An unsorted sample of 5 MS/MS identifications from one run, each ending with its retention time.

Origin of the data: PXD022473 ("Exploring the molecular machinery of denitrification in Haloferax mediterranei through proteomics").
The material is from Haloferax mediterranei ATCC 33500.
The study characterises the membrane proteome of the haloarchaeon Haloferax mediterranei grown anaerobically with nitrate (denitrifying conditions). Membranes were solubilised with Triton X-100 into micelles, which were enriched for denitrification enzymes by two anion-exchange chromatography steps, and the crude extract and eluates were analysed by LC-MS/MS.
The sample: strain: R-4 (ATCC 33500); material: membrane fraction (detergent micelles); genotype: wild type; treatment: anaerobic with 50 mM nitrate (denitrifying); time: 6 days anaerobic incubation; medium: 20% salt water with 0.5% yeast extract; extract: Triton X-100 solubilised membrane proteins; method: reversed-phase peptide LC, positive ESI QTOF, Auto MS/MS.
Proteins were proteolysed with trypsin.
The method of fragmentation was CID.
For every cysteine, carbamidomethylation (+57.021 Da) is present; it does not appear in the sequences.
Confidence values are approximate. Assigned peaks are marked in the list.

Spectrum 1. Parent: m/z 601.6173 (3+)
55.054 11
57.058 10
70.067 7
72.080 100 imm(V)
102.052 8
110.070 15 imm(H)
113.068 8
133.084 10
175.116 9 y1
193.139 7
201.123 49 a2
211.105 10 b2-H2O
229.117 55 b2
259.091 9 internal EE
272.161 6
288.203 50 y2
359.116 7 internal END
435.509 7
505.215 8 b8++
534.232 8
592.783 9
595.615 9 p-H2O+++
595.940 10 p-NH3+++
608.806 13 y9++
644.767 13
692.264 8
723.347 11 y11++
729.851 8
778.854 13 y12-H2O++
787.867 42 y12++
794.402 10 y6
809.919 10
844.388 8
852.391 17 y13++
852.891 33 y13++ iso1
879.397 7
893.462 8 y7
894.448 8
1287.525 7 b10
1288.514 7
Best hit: VEENDWHVYDIDLR (0.99)
Retention time: 71.3 min

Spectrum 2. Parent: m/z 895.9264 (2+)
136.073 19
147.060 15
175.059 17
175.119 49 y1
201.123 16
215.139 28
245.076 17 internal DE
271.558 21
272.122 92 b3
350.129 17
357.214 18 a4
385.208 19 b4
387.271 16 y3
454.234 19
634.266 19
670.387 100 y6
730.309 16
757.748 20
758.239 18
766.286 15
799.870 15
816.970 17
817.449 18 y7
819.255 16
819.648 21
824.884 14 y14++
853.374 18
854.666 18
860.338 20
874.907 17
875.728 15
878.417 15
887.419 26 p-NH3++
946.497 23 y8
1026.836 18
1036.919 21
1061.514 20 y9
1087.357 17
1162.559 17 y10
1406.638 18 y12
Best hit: AAEIDETDEFPADLVR (0.99)
Retention time: 76.0 min

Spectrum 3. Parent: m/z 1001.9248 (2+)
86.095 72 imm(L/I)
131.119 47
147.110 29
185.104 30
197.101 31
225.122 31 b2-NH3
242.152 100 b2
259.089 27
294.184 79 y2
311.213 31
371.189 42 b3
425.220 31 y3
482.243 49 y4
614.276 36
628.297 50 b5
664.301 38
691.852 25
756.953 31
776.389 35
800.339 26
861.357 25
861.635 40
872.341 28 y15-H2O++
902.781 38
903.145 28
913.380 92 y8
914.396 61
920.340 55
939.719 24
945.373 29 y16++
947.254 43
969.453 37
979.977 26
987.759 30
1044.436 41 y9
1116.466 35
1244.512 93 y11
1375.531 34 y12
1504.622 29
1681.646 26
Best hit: IQEEQMEAMGDQMGMFK (0.99)
Retention time: 72.9 min

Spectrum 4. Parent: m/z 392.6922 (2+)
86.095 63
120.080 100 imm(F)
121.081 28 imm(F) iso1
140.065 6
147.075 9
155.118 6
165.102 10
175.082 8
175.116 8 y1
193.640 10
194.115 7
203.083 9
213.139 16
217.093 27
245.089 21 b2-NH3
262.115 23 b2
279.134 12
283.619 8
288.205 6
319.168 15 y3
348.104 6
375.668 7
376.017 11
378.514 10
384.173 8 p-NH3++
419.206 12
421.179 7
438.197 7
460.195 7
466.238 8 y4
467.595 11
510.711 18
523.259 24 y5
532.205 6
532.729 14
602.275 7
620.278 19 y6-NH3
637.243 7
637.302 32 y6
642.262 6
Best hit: FNGFGSR (0.99)
Retention time: 28.4 min

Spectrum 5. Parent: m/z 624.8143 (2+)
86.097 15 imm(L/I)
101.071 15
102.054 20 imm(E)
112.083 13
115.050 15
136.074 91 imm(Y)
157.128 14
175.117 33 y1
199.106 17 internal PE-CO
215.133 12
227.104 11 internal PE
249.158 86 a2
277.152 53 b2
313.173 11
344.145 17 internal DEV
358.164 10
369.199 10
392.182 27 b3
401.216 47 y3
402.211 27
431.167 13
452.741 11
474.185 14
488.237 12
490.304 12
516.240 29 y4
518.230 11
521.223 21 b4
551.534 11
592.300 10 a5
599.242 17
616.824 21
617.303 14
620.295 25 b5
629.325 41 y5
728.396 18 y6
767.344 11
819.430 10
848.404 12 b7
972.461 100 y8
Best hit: YLDEVLDPER (0.90)
Retention time: 57.3 min